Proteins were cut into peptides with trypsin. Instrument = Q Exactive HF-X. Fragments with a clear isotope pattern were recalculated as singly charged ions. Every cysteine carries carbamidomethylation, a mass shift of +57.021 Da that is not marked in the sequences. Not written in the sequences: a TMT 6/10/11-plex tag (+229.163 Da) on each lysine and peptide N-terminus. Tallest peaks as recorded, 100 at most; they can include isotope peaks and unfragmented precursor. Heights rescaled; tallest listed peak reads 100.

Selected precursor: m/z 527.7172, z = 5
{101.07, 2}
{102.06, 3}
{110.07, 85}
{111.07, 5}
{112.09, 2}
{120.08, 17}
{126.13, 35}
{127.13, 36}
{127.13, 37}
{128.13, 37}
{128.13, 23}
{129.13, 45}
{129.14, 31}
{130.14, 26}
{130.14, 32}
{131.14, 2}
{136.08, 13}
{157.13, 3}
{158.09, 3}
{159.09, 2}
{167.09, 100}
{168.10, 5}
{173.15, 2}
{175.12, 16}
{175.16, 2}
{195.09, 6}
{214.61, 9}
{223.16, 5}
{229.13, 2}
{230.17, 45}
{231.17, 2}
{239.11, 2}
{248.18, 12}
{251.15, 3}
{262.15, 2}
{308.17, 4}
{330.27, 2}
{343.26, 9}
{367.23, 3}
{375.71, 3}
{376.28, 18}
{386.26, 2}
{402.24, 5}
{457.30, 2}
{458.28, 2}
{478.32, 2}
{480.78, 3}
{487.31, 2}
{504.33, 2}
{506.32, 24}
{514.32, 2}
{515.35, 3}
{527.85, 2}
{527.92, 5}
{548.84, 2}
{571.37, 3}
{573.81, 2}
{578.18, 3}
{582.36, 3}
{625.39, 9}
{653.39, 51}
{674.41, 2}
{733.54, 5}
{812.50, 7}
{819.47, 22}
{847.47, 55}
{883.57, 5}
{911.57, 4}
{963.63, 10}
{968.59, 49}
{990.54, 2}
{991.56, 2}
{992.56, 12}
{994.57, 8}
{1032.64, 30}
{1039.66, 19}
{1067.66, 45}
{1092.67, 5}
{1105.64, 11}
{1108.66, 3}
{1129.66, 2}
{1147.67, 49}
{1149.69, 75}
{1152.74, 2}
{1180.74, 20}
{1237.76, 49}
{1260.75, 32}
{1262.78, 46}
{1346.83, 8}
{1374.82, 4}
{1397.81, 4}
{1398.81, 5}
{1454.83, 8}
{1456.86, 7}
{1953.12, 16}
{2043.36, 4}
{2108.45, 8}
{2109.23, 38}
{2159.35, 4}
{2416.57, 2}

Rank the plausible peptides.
{"RVNVNVGVLGHIDSGKTALAR": 0.99}

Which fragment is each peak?
110.07 [imm(H)]; 111.07 [imm(H) 13C]; 112.09 [imm(R-NH3)]; 126.13 [reporter ion]; 127.13 [reporter ion]; 127.13 [reporter ion]; 128.13 [reporter ion]; 128.13 [reporter ion]; 129.13 [reporter ion]; 129.14 [reporter ion]; 130.14 [reporter ion]; 130.14 [reporter ion]; 131.14 [reporter ion]; 158.09 [y1-NH3]; 175.12 [y1]; 229.13 [y2-NH3]; 230.17 [intact tag]; 231.17 [intact tag 13C]; 308.17 [int(LGH)]; 582.36 [b3-NH3]; 812.50 [b5]; 883.57 [a6]; 911.57 [b6]; 968.59 [b7]; 1032.64 [y8]; 1039.66 [a8]; 1067.66 [b8]; 1129.66 [y9-H2O]; 1147.67 [y9]; 1152.74 [a9]; 1180.74 [b9]; 1237.76 [b10]; 1260.75 [y10]; 1346.83 [a11]; 1374.82 [b11]; 1397.81 [y11]; 1398.81 [y11 13C]; 1454.83 [y12]

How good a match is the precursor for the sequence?
Calc. m/z 527.7172, error 0.0 ppm.

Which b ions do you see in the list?
b5, b6, b7, b8, b9, b10 and b11.